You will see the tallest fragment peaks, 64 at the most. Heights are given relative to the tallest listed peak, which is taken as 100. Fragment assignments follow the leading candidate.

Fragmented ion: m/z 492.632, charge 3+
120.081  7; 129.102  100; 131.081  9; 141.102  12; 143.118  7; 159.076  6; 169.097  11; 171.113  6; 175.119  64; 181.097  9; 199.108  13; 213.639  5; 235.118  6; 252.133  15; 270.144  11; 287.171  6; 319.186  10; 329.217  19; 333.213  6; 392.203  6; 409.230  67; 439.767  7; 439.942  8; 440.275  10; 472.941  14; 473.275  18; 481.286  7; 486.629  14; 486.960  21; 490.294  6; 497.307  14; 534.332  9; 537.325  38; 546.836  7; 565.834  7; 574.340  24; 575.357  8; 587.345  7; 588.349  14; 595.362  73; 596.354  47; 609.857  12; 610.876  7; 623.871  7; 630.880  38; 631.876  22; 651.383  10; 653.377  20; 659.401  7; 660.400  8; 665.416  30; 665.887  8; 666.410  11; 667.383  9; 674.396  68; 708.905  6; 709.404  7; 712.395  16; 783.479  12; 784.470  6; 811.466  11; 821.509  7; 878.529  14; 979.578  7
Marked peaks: nothing assigned
Proposed sequence: no confident match

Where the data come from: Species of origin: Homo sapiens. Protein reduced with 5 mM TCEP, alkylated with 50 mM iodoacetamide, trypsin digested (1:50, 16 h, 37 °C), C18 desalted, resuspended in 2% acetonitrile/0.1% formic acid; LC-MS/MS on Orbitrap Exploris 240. Protease used: trypsin. Peptides were fragmented with HCD and the spectra were recorded on Orbitrap Exploris 240.